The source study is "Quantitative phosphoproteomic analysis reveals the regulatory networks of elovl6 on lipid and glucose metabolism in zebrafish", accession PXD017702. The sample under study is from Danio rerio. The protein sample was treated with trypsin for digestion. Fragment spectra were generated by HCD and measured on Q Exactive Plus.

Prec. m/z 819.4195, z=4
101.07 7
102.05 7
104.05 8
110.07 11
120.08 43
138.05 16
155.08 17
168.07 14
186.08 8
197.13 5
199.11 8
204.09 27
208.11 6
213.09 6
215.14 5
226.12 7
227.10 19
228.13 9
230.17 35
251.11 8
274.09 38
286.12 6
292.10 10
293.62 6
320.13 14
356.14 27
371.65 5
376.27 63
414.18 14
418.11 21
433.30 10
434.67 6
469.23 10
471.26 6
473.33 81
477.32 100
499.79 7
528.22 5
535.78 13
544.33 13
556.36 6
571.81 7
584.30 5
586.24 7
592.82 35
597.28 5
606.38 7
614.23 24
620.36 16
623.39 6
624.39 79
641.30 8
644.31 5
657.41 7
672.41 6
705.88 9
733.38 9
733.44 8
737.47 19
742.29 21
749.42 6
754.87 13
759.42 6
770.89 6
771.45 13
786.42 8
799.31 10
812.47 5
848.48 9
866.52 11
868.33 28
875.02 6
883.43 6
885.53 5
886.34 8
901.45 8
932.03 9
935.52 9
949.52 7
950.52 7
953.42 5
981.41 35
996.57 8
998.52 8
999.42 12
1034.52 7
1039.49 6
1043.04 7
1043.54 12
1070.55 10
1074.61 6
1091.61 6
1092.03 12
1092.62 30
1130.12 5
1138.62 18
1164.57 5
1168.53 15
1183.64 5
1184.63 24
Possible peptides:
  [+42.0106]-AHS[+79.9663]PVQGSLPGMQNLK[+229.1629]ADPEELFTK[+229.1629]: 0.99
Modified residues: acetylation on the N-terminus, phosphorylation on S3, a TMT 6/10/11-plex tag on K16 and a TMT 6/10/11-plex tag on K25 | Formula: C136[13C]8H231N34[15N]2O46PS | Theoretical neutral mass: 3273.6511 Da | Intensity explained: 61% | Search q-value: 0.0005 | From protein: Serine/threonine-protein kinase 24 (stk24b, A0A0R4IN78) | Protein's organism: Danio rerio | Neutral mass: 3273.649 Da
Assignments:
  101.07 immonium Q
  102.05 immonium E
  104.05 immonium M
  110.07 immonium H
  120.08 immonium F
  155.08 internal-PG
  197.13 internal-PV
  199.11 internal-PE-28
  213.09 internal-DP
  227.10 internal-PE
  228.13 internal-VQ
  230.17 cleaved tag
  251.11 b2
  286.12 internal-PGM
  320.13 b3-98
  356.14 internal-PEE
  371.65 b6^2
  376.27 y1
  414.18 internal-PGMQ
  418.11 b3
  434.67 b8-18^2
  469.23 internal-PEEL
  477.32 y2
  528.22 internal-PGMQN
  544.33 internal-K[+229.1629]AD
  586.24 a5
  606.38 y3-18
  614.23 b5
  624.39 y3
  641.30 internal-PGMQNL
  644.31 b6-98
  657.41 internal-LK[+229.1629]AD
  737.47 y4
  742.29 b6
  759.42 y16^3
  799.31 b7
  866.52 y5
  868.33 b8-18
  875.02 y11^2
  886.34 b8
  901.45 b9-98
  932.03 y12^2
  981.41 b9-18
  999.42 b9
  1034.52 b17^2
  1043.04 b18-98^2
  1043.54 b18-98^2 13C
  1074.61 y7-18
  1092.03 b18^2
  1092.62 y7
  1138.62 y16^2